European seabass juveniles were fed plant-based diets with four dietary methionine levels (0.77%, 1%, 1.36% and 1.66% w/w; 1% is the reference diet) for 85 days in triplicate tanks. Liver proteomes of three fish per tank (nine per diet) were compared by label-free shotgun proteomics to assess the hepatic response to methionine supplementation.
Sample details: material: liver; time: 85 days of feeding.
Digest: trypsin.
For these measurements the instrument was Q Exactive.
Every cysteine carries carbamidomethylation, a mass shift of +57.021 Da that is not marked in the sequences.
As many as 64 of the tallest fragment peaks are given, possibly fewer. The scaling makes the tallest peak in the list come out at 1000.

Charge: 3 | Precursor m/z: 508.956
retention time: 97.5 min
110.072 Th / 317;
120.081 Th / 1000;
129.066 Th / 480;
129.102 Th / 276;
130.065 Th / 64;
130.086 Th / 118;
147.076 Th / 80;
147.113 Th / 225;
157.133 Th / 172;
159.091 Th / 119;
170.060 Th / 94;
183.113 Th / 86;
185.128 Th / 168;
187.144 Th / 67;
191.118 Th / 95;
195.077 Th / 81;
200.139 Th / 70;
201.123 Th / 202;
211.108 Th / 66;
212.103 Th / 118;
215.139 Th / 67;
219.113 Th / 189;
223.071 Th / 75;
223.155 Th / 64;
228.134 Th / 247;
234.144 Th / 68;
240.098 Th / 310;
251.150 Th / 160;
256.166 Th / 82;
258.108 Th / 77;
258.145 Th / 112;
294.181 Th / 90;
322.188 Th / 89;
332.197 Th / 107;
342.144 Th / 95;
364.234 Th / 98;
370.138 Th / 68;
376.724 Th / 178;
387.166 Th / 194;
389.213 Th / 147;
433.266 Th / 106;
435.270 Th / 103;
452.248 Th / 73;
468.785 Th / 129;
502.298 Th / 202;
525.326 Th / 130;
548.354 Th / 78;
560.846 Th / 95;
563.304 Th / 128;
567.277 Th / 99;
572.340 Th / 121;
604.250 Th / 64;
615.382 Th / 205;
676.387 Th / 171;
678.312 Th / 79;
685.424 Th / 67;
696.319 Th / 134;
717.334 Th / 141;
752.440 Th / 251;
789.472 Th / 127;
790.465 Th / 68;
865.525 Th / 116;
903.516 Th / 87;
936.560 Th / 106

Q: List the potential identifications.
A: EQFALALHLINQK [99%]

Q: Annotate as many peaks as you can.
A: {"immonium H": 110.072, "immonium F": 120.081, "y1-H2O": 129.102, "y1-NH3": 130.086, "y1": 147.113, "internal-AL-CO": 157.133, "internal-AL": 185.128, "internal-FA-CO": 191.118, "internal-IN-CO": 200.139, "internal-FA": 219.113, "internal-LH-CO": 223.155, "internal-IN": 228.134, "b2-H2O": 240.098, "internal-LH": 251.150, "internal-ALA": 256.166, "b2": 258.108, "y2-NH3": 258.145, "internal-ALH": 322.188, "internal-FAL": 332.197, "internal-LHL": 364.234, "y6 2+": 376.724, "b3-H2O": 387.166, "y3": 389.213, "y7 2+": 433.266, "internal-LALH": 435.270, "y8 2+": 468.785, "y4": 502.298, "y9 2+": 525.326, "y10 2+": 560.846, "y5": 615.382, "y6": 752.440, "y7": 865.525, "y8": 936.560}
Probably mixed in: IDHFGFLEDGTFK [z=3] - y2 294.181, y4 452.248, y5 567.277, y6 696.319, b6 717.334